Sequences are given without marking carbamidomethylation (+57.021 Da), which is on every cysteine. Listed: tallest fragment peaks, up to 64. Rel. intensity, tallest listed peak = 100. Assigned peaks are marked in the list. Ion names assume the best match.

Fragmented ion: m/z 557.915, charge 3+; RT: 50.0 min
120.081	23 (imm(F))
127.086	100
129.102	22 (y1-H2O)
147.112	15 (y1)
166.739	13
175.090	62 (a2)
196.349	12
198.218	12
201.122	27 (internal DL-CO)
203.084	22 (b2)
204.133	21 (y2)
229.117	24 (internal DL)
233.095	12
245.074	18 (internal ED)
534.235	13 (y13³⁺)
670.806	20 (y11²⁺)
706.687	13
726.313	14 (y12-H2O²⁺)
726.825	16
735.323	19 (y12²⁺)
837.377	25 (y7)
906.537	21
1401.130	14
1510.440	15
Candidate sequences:
- AMEDLFQHYMMAGK 90%
Mods: none
Monoisotopic mass: 1670.7255 Da
Cleavages seen: 6 of 13
From protein: COP9 signalosome complex subunit 1 (csn-1, Q9GS00)
Protein positions: 200-213
Organism: Caenorhabditis elegans
Stretches of unproven order: D4-Q7, H8-A12

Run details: Taxon: Caenorhabditis elegans. The sample: material: embryos; treatment: heat stress (26 °C); extract: GFP-Trap immunoprecipitation. Proteins were proteolysed with trypsin. The peptide ions were fragmented by HCD; the mass spectrometer was Orbitrap Exploris 480.